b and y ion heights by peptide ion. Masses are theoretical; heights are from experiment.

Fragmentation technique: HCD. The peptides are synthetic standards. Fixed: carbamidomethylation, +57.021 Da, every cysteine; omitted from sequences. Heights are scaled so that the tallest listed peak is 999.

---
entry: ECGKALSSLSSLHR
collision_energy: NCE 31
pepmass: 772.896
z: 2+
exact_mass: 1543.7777
peakList:
  175.119: 421  # y1
  290.081: 212  # b2
  312.178: 100  # y2
  417.195: 91  # b8 2+
  475.197: 101  # b4
  512.294: 89  # y4
  546.234: 290  # b5
  599.326: 245  # y5
  599.849: 175  # y11 2+
  628.359: 107  # y12 2+
  659.318: 251  # b6
  708.375: 372  # y13 2+
  712.410: 204  # y6
  799.442: 493  # y7
  886.474: 990  # y8
  999.558: 816  # y9
  1070.595: 999  # y10
  1370.673: 103  # b13

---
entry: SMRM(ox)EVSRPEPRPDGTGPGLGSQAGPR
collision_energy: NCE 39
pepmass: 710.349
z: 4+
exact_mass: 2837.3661
peakList:
  175.119: 161  # y1
  219.080: 60  # b2
  272.172: 57  # y2
  329.193: 176  # y3
  375.181: 132  # b3
  400.230: 254  # y4
  470.254: 256  # y10 2+
  497.234: 93  # b8 2+
  528.289: 117  # y5
  562.268: 157  # b14 3+
  610.282: 124  # b10 2+
  615.321: 193  # y6
  635.313: 135  # y14 2+
  651.259: 70  # b5
  672.342: 999  # y7
  683.839: 220  # y15 2+
  685.323: 73  # b19 3+
  730.045: 137  # y22 3+
  773.060: 93  # y23 3+
  785.426: 155  # y8
  810.416: 743  # y17 2+
  842.448: 359  # y9
  923.464: 358  # y19 2+
  939.501: 229  # y10
  996.522: 129  # y11
  1097.570: 53  # y12
  1154.591: 467  # y13
  1366.671: 70  # y15

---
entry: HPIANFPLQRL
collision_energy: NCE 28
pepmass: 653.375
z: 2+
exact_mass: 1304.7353
peakList:
  132.102: 11  # y1
  235.119: 720  # b2
  288.203: 28  # y2
  348.203: 80  # b3
  416.262: 18  # y3
  419.240: 54  # b4
  529.346: 16  # y4
  533.283: 22  # b5
  536.319: 11  # y9 2+
  584.846: 999  # y10 2+
  587.828: 235  # b10 2+
  626.398: 277  # y5
  680.352: 55  # b6
  773.467: 83  # y6
  887.510: 148  # y7
  890.488: 16  # b8
  958.547: 447  # y8
  1018.547: 15  # b9
  1071.631: 511  # y9
  1168.684: 393  # y10

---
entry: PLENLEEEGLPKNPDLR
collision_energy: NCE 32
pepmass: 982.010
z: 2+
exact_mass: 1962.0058
peakList:
  175.119: 97  # y1
  211.144: 195  # b2
  288.203: 865  # y2
  340.187: 212  # b3
  403.230: 16  # y3
  454.230: 260  # b4
  500.283: 296  # y4
  567.314: 165  # b5
  614.326: 146  # y5
  634.336: 11  # y11 2+
  696.356: 98  # b6
  698.857: 22  # y12 2+
  742.421: 45  # y6
  755.399: 11  # y13 2+
  812.420: 67  # y14 2+
  825.399: 78  # b7
  839.473: 999  # y7
  876.942: 82  # y15 2+
  933.484: 40  # y16 2+
  952.557: 75  # y8
  954.441: 54  # b8
  1009.579: 358  # y9
  1011.463: 118  # b9
  1124.547: 87  # b10
  1138.621: 230  # y10
  1267.664: 265  # y11
  1349.695: 14  # b12
  1396.707: 294  # y12
  1463.738: 46  # b13
  1509.791: 89  # y13
  1623.834: 84  # y14
  1675.817: 100  # b15
  1752.876: 44  # y15
  1788.901: 13  # b16

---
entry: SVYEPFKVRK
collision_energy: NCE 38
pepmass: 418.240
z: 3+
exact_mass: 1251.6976
peakList:
  147.113: 243  # y1
  187.108: 176  # b2
  303.214: 73  # y2
  339.227: 62  # y5 2+
  387.753: 463  # y6 2+
  402.282: 334  # y3
  530.377: 498  # y4
  677.446: 547  # y5
  774.498: 999  # y6
  903.541: 43  # y7

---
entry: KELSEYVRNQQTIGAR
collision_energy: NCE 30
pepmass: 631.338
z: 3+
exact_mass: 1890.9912
peakList:
  175.119: 59  # y1
  258.145: 52  # b2
  371.229: 37  # b3
  517.309: 28  # y5
  522.289: 24  # y9 2+
  571.823: 45  # y10 2+
  653.355: 121  # y11 2+
  717.876: 100  # y12 2+
  761.392: 455  # y13 2+
  817.934: 999  # y14 2+
  882.455: 929  # y15 2+
  887.469: 70  # y8